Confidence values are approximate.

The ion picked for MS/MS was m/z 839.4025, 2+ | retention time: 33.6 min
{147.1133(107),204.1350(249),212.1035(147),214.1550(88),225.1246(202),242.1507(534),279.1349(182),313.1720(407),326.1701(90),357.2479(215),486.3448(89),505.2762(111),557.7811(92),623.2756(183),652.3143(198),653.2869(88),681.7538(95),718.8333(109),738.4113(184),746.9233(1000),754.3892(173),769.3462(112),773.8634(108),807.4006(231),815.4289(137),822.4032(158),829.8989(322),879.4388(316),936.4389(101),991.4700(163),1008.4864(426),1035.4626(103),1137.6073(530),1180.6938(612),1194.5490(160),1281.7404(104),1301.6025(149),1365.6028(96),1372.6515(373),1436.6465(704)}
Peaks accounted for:
147.1133	y1 +K
204.1350	y2 +G
505.2762	y5 +GML
652.3143	y6 +M[+15.9949]
879.4388	y9 +GGL
1008.4864	y10 +E
1194.5490	y12 +GE
1365.6028	y14 +GN
1436.6465	y15 +A
718.8333	y15^2
242.1507	b2 +LQ
991.4700	y10-NH3
1372.6515	y15-CH4SO
773.8634	y16-H2O^2
225.1246	b2-NH3
653.2869	b7-NH3
214.1550	a2
807.4006	precursor-CH4SO^2
Possible identities: {"LQAGNGEEGGLM[+15.9949]GMLGK": 0.90, "LQAGNGEEGGLMGM[+15.9949]LGK": 0.10}
The fragments leave the site open.
Modifications: oxidation on M12
Formula: C68H116N20O25S2
Calculated mass: 1676.7862 Da
Precursor neutral mass: 1676.790 Da
Order not shown by the fragments: L1-Q2, G4-N5, G6-E7, G9-L11, G13-L15

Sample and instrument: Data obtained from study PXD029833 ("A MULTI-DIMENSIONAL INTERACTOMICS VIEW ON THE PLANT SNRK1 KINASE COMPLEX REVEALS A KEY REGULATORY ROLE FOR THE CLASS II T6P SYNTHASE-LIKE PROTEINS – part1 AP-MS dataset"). Origin (species): Arabidopsis thaliana. The proteins were cleaved with trypsin.